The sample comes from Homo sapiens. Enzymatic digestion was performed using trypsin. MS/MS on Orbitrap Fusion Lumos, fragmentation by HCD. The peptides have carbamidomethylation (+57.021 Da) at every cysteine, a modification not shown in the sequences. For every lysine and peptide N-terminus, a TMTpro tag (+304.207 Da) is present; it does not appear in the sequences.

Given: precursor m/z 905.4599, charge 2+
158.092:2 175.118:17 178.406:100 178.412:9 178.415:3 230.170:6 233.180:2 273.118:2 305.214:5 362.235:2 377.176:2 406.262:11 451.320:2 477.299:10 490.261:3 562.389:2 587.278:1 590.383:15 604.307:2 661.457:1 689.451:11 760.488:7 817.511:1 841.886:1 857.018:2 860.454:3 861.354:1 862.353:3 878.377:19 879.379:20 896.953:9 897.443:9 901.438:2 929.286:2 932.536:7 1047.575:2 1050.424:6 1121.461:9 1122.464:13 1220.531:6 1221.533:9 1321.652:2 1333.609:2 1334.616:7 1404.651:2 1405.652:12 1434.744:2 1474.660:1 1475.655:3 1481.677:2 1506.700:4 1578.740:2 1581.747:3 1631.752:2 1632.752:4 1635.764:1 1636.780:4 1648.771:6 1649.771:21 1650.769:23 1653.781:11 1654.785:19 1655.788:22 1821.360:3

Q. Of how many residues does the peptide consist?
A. The peptide has 14 residues.

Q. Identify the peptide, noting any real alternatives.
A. {"TALVAGDNCNLSDR": 0.99}

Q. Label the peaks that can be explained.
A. 175.118 = y1; 377.176 = y3; 490.261 = y4; 604.307 = y5; 878.377 = y7; 1050.424 = y9; 1121.461 = y10; 1220.531 = y11; 1333.609 = y12; 1404.651 = y13; 406.262 = b1; 477.299 = b2; 590.383 = b3; 689.451 = b4; 760.488 = b5; 817.511 = b6; 932.536 = b7; 158.092 = y1-NH3; 273.118 = y2-NH3; 587.278 = y5-NH3; 861.354 = y7-NH3; 562.389 = a3; 661.457 = a4; 305.214 = intact tag; 879.379 = y7 iso1

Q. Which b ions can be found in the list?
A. b1, b2, b3, b4, b5, b6 and b7.